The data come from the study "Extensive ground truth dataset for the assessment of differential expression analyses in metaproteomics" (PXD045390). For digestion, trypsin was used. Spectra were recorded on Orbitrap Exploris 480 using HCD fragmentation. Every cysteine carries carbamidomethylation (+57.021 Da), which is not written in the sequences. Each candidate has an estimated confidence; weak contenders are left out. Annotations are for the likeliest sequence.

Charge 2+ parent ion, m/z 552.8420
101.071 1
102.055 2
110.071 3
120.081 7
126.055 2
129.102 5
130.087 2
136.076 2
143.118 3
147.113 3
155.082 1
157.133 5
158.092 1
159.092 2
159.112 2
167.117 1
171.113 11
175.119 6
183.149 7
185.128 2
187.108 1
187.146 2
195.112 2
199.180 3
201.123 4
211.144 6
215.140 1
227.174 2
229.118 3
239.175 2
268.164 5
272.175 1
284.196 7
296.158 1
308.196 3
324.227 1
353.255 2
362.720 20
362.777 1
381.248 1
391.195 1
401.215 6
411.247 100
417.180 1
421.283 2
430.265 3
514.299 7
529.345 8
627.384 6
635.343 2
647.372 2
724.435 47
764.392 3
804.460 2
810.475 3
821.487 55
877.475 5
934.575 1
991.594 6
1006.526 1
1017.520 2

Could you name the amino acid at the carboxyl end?
Arginine, written R.

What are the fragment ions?
y1 = 175.119 | y3 = 401.215 | y4 = 514.299 | y5 = 627.384 | y6 = 724.435 | y6++ = 362.720 | y7 = 821.487 | y7++ = 411.247 | y8 = 934.575 | y9 = 991.594 | b2 = 171.113 | b3 = 284.196 | b4 = 381.248 | y1-NH3 = 158.092 | y7-NH3 = 804.460 | a2 = 143.118 | a4 = 353.255 | int PP-CO = 167.117 | int LP-CO = 183.149 | int PP = 195.112 | int IL-CO = 199.180 | int LP = 211.144 | int IL = 227.174 | int GLP = 268.164 | int LPP = 308.196 | int PIL = 324.227 | int LPPI = 421.283 | int PPILPE = 647.372 | Imm-E = 102.055

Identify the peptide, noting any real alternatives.
IGLPPILPER
Confidence in the match: 99%

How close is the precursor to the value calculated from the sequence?
The m/z calculates to 552.8424, so the error is -0.8 ppm.

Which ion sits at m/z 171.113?
m/z 171.113, ion b2, the first 2 residues (IG), charge 1+.